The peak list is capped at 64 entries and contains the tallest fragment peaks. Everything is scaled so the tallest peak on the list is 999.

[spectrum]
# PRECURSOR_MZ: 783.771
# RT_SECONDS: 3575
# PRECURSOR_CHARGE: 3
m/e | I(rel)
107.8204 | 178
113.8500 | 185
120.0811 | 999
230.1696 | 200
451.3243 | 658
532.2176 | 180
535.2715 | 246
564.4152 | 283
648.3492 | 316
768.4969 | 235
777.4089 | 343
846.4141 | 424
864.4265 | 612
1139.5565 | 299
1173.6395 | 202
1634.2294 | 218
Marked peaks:
y1 +K[+304.2071] 451.3243
y2 +L 564.4152
y4 +GF 768.4969
b2 +[+304.2071]-DD 535.2715
b3 +L 648.3492
b4 +E 777.4089
b5 +S 864.4265
b7 +FQ 1139.5565
b5-H2O 846.4141
immonium F 120.0811
ID: [+304.2071]-DDLESFQLEISGFLK[+304.2071]
How sure: 0.99
Other possibilities: -
PTMs: a TMTpro tag on the N-terminus and a TMTpro tag on K15; Formula: C95[13C]14H171N19[15N]4O33; Theoretical neutral mass: 2348.2761 Da; Explained intensity: 79%; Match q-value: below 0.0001; Protein: Protein FAM98B (Fam98b, Q80VD1); Residues: 75-89; Taxon: Mus musculus; Measured neutral mass: 2348.291 Da

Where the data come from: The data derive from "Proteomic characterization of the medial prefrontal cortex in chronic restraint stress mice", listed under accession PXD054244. In terms of species, the sample is from Mus musculus. Sample details: material: medial prefrontal cortex. The digesting enzyme was trypsin. The mass spectrometer was Orbitrap Fusion Lumos.